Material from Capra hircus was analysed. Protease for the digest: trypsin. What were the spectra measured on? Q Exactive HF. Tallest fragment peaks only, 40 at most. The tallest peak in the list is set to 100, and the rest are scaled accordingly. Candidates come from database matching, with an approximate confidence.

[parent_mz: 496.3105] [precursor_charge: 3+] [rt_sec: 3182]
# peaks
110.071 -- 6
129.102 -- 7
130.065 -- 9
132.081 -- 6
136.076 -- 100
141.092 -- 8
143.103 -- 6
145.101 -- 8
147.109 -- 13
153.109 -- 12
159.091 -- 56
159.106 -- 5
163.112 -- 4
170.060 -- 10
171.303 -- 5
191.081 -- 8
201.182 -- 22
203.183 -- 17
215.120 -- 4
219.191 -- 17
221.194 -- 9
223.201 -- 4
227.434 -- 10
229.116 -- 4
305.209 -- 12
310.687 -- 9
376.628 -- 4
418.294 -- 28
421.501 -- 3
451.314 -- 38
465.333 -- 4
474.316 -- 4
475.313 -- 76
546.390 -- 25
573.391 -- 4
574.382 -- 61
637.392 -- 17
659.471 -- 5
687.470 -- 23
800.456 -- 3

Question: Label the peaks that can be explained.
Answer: y1 451.314, y2 637.392, y3 800.456, b1 418.294, b2 475.313, b3 574.382, b4 687.470, y2-17^2 310.687, a3 546.390, a4 659.471, Imm-Y 136.076, Imm-W 159.091, cleaved tag 305.209

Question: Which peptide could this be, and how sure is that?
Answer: (itraq8)-LGVLYWK(itraq8), 0.98

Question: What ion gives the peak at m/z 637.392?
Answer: Peak m/z 637.392 -> y2: the last 2 residues (WK), charge 1+.

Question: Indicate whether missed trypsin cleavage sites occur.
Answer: None present.